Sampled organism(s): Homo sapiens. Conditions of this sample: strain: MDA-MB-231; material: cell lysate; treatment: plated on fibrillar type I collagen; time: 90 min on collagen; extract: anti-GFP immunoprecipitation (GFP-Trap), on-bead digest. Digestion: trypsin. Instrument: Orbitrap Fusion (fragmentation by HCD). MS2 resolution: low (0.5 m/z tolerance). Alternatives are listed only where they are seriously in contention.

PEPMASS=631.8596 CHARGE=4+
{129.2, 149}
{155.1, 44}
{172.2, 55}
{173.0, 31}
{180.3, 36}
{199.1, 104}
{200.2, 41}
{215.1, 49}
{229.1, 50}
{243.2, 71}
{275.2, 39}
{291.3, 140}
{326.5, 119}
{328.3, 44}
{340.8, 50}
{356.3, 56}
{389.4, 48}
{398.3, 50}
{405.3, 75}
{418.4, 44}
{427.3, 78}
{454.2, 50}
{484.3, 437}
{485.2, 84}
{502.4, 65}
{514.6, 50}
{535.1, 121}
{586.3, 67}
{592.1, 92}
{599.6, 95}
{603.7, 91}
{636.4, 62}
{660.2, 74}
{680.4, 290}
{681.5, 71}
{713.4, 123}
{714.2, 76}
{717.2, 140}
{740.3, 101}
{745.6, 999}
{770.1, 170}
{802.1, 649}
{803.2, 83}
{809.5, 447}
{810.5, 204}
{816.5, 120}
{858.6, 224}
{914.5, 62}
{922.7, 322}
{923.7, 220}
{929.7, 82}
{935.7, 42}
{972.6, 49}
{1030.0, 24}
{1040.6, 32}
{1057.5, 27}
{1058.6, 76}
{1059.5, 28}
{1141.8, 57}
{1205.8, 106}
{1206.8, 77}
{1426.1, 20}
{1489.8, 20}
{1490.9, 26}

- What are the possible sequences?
  KNLAGPVEIIGNIM(ox)EISNLLNKK - 99%

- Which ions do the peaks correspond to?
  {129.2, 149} y_1-H2O
{155.1, 44} unassigned
{172.2, 55} unassigned
{173.0, 31} unassigned
{180.3, 36} unassigned
{199.1, 104} unassigned
{200.2, 41} unassigned
{215.1, 49} a_2
{229.1, 50} unassigned
{243.2, 71} b_2
{275.2, 39} y_2
{291.3, 140} b_6 2+
{326.5, 119} unassigned
{328.3, 44} a_3
{340.8, 50} b_7 2+
{356.3, 56} b_3
{389.4, 48} y_3
{398.3, 50} unassigned
{405.3, 75} b_8 2+
{418.4, 44} unassigned
{427.3, 78} b_4
{454.2, 50} unassigned
{484.3, 437} b_5
{485.2, 84} b_5 isotope
{502.4, 65} y_4
{514.6, 50} unassigned
{535.1, 121} y_14 3+
{586.3, 67} unassigned
{592.1, 92} unassigned
{599.6, 95} unassigned
{603.7, 91} b_12 2+ or y_10 2+
{636.4, 62} unassigned
{660.2, 74} unassigned
{680.4, 290} b_7
{681.5, 71} b_7 isotope
{713.4, 123} unassigned
{714.2, 76} unassigned
{717.2, 140} y_12 2+
{740.3, 101} unassigned
{745.6, 999} y_13 2+
{770.1, 170} unassigned
{802.1, 649} y_14 2+
{803.2, 83} unassigned
{809.5, 447} b_8
{810.5, 204} b_8 isotope
{816.5, 120} y_7
{858.6, 224} y_15 2+
{914.5, 62} unassigned
{922.7, 322} b_9
{923.7, 220} b_9 isotope
{929.7, 82} y_8
{935.7, 42} unassigned
{972.6, 49} y_17 2+
{1030.0, 24} unassigned
{1040.6, 32} unassigned
{1057.5, 27} unassigned
{1058.6, 76} y_9
{1059.5, 28} y_9 isotope
{1141.8, 57} y_21 2+
{1205.8, 106} y_10
{1206.8, 77} unassigned
{1426.1, 20} unassigned
{1489.8, 20} y_13
{1490.9, 26} unassigned